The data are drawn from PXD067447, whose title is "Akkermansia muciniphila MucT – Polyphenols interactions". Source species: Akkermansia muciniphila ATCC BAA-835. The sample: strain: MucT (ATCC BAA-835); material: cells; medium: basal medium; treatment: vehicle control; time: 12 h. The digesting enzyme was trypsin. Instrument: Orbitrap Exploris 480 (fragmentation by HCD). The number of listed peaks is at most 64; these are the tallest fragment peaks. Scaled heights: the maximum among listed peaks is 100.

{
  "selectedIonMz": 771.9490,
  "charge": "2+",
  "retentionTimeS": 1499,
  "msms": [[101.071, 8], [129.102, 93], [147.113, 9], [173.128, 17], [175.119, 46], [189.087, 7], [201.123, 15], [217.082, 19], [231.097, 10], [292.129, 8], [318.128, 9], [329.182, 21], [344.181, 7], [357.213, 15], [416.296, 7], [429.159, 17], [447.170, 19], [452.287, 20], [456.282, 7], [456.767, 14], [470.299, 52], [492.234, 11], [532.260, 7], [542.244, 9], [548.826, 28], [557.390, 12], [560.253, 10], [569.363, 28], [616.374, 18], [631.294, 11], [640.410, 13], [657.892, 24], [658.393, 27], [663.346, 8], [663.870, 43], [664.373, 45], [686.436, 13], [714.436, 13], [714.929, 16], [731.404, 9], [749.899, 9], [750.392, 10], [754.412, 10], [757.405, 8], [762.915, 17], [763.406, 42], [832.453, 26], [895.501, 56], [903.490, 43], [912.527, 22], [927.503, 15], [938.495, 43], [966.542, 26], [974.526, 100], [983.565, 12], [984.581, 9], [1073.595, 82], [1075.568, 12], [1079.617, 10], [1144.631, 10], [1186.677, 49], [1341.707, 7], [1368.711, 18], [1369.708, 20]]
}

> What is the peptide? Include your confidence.
DLKLVAATDAERLK
Match probability: 99%

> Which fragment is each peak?
y1 +K (147.11), y3 +RL (416.30), y5 +AE (616.37), y6 +D (731.40), y7 +T (832.45), y8 +A (903.49), y9 +A (974.53), y10 +V (1073.60), y11 +L (1186.68), y12(2+) +K (657.89), y13(2+) +L (714.44), b3 +DLK (357.21), b4 +L (470.30), b5 +V (569.36), b6 +A (640.41), b9 +ATD (927.50), y1-H2O (129.10), b4-H2O (452.29), a2 (201.12), y12(2+) 13C (658.39)

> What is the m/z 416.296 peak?
Ion y3 is the peak at m/z 416.296: the last 3 residues (RLK), charge 1+.

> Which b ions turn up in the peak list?
b3, b4, b5, b6 and b9.

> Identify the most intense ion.
That's y9 at m/z 974.526, in other words the last 9 residues (AATDAERLK), charge 1+.

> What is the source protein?
Uncharacterized protein (Amuc_1473, B2UL22), residues 300 to 313.